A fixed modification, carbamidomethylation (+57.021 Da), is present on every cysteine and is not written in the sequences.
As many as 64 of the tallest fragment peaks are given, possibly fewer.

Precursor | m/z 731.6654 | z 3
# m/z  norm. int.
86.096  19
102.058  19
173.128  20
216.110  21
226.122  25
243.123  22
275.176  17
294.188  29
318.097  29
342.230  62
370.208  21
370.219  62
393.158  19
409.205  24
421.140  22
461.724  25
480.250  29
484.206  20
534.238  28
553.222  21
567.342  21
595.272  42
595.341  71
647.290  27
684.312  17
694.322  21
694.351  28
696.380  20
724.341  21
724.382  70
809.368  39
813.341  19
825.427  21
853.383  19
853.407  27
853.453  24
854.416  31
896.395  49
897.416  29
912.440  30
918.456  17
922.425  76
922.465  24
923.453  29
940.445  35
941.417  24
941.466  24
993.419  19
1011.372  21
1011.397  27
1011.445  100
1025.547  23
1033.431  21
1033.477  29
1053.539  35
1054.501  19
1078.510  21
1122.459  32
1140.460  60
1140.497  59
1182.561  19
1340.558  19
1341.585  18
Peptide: RNVPQEESLEDSDVDADFK (prob. 99%)
Share of listed intensity explained: 52% | Backbone bonds with an ion: 13 of 18 | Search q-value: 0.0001 | Source protein: Importin subunit alpha-4 (KPNA3, O00505) | Residues: 49-67
What each peak is:
409.205  y3+
480.250  y4+
595.272  y5+
694.351  y6+
809.368  y7+
896.395  y8+
1011.445  y9+
1140.460  y10+
370.219  b3+
595.341  b5+
724.382  b6+
853.407  b7+
940.445  b8+
1053.539  b9+
1182.561  b10+
993.419  y9-H2O+
1122.459  y10-H2O+
922.425  b8-H2O+
461.724  b8-H2O++
684.312  b12-NH3++
941.417  b17-H2O++
342.230  a3+
696.380  a6+
484.206  internal-PQEE
86.096  immonium L/I

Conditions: The sample analysed here came from Homo sapiens. For digestion, trypsin was used. Instrument used: TripleTOF 5600.